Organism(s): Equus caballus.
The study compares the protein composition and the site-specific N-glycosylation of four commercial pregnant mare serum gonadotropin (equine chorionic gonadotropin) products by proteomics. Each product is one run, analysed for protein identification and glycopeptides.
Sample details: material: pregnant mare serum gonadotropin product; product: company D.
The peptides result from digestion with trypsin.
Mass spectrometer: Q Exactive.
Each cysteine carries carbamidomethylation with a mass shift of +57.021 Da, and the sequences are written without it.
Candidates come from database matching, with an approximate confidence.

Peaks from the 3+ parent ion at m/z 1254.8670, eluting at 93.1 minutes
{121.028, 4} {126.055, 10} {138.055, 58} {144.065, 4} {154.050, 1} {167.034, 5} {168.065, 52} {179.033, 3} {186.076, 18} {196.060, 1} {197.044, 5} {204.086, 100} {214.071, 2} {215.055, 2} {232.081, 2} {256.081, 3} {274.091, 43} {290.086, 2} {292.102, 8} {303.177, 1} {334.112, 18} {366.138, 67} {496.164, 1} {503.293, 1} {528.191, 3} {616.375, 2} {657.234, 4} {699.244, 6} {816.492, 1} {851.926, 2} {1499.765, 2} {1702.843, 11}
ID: CVYNFSILTVQR plus an N-glycan near 2263 Da; its composition is open [90%]
Precursor neutral mass: 3761.579 Da
Fragment ions: HexNAc (204.09); HexHexNAc (366.14); HexNAc fragment (138.06); HexNAc-2H2O (168.07); NeuAc-H2O (274.09); HexNAc-H2O (186.08); Y1 (1702.84); NeuAc (292.10); HexHexNAcNeuAc (657.23); HexNAc fragment (144.07); Hex2HexNAc (528.19); Y1++ (851.93); y5 (616.38); Y0 (1499.77); y4 (503.29); y7 (816.49); y2 (303.18)